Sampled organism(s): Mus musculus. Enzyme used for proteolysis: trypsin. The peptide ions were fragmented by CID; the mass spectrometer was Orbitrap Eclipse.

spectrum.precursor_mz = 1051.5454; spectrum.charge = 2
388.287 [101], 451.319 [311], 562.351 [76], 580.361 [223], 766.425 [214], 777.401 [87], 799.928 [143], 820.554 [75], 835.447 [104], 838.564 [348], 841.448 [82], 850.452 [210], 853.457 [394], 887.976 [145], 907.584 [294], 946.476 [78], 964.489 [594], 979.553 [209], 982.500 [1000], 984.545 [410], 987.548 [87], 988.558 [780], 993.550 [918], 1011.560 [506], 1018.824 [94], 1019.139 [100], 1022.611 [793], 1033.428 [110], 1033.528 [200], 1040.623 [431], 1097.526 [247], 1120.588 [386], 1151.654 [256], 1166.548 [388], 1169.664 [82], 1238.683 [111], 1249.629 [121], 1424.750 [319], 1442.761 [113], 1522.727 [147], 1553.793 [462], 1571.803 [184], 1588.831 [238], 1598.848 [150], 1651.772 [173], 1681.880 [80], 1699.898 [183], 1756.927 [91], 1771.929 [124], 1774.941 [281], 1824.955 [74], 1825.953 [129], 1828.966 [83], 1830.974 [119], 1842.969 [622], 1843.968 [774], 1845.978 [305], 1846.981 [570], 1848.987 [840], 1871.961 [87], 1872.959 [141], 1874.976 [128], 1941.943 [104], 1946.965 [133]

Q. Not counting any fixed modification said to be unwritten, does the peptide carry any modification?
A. Yes. On the peptide: a TMTpro tag on the N-terminus, a TMTpro tag on K2, phosphorylation on S3 and a TMTpro tag on K10.

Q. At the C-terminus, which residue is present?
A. The residue is lysine (K).

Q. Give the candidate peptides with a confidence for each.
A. (+304.21)-TK(+304.21)S(+79.97)DESGEEK(+304.21)
Confidence in the match: 0.99
Not ruled out: none in contention

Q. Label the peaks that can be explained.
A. y1 at 451.319; y2-H2O at 562.351; y2 at 580.361; y4 at 766.425; b9-H3PO4²⁺ at 777.401; y9-H3PO4²⁺ at 799.928; b2-H2O at 820.554; y5-H2O at 835.447; b2 at 838.564; y5 at 853.457; b3-H3PO4 at 907.584; y6-H2O at 964.489; y6 at 982.500; b3-H2O at 987.548; b4-H3PO4 at 1022.611; y7 at 1097.526; b4 at 1120.588; b5-H3PO4 at 1151.654; y8-H3PO4 at 1166.548; b6-H3PO4 at 1238.683; b5 at 1249.629; b8-H3PO4 at 1424.750; b8 at 1522.727; b9-H3PO4 at 1553.793; y9-H3PO4 at 1598.848; b9 at 1651.772

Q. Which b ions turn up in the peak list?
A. b2, b4, b5, b8 and b9.

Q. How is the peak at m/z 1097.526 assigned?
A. The ion observed at m/z 1097.526 is y7. It represents the last 7 residues (DESGEEK), charge 1+.